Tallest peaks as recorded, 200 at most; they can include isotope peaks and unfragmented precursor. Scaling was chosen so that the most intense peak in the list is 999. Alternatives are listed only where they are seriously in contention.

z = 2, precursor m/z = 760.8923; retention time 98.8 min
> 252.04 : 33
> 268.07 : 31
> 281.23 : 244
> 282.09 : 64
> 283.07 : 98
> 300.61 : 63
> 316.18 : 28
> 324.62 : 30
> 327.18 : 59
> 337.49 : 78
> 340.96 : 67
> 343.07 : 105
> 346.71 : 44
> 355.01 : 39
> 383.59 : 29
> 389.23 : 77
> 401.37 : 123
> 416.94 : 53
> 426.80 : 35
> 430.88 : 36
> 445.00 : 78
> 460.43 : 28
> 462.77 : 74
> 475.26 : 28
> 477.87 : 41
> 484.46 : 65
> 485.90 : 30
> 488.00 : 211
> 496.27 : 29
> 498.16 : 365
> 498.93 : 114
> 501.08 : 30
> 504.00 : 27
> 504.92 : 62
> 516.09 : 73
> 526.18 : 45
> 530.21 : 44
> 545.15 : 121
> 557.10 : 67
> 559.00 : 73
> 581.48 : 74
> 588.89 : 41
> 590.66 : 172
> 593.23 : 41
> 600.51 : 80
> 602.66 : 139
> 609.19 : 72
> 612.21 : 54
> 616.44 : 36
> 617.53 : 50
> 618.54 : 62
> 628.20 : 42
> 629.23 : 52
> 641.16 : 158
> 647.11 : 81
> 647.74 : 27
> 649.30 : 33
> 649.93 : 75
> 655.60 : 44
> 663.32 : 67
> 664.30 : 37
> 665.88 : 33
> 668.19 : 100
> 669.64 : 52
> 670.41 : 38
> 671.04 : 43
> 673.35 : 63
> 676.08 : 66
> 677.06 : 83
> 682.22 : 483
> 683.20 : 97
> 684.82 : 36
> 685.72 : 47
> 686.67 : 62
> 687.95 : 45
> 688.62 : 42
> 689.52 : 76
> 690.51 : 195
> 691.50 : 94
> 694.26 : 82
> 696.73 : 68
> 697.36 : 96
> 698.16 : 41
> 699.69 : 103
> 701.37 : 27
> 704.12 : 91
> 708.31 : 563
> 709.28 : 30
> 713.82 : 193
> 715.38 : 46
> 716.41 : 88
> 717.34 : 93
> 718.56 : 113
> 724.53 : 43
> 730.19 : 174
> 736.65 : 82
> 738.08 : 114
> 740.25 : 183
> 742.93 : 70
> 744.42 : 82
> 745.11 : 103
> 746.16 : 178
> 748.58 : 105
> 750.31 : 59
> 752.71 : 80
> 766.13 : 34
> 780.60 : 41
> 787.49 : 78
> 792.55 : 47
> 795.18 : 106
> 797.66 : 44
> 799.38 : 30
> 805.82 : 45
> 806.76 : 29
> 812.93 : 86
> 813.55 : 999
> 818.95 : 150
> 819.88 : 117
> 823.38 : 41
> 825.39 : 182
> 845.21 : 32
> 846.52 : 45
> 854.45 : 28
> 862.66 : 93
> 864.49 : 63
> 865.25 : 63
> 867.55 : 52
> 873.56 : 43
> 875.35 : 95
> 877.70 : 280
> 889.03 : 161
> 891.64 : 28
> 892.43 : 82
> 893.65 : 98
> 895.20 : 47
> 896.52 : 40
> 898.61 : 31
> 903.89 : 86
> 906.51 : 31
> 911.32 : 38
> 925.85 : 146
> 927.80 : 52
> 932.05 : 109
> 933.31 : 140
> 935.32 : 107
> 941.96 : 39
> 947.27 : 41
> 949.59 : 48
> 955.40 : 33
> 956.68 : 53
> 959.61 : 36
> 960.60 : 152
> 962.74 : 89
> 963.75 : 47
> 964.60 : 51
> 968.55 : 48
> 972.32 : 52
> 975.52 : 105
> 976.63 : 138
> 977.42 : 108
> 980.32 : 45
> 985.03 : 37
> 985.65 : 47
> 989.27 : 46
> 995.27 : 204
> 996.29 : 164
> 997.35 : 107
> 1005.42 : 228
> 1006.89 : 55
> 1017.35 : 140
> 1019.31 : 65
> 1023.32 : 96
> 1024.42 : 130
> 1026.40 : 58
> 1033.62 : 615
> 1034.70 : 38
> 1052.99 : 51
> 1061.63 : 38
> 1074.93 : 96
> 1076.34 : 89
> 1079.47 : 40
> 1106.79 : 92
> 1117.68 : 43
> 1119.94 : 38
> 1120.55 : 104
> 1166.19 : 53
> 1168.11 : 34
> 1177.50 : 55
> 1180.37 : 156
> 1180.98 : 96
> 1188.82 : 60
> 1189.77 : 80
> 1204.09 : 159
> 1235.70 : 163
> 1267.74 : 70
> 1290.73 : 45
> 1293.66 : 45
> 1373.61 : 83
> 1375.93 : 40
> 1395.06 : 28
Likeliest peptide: GAVIFGYPVTDPER
Assignment confidence: almost certain, 99%
Modifications: none | Formula: C70H105N17O21 | Theoretical neutral mass: 1519.7671 Da | Matched intensity: 20% | Cleavages seen: 8 of 13 | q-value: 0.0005 | From protein: Glucose-1-phosphate thymidylyltransferase (rfbA, A0A4P9C7Z4) | Protein positions: 129-142 | Precursor neutral mass: 1519.770 Da | Residues the ladder does not order: G1-V3, V9-T10, P12-R14
Marked peaks: 498.16 -> y4-H2O; 516.09 -> y4; 545.15 -> b6; 590.66 -> y10^2+; 708.31 -> b7; 709.28 -> b7 M+1; 716.41 -> y6; 813.55 -> y7; 1005.42 -> b10; 1033.62 -> y9; 1034.70 -> y9 M+1; 1120.55 -> b11; 1180.37 -> y10; 1293.66 -> y11

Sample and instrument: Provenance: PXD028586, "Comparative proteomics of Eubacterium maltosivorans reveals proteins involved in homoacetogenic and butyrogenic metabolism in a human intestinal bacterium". The sample was obtained from Eubacterium maltosivorans. Eubacterium maltosivorans, a human intestinal acetogen, was grown on lactate plus acetate, on H2/CO2, or on glucose to find proteins involved in lactate use and in the Wood-Ljungdahl pathway. Cell proteomes from each growth condition (three biological replicates each) were compared. Sample details: material: cells; time: late exponential phase. Cleaved with trypsin. Fragment spectra were generated by CID and measured on LTQ Orbitrap. MS2 resolution: low (0.5 m/z tolerance).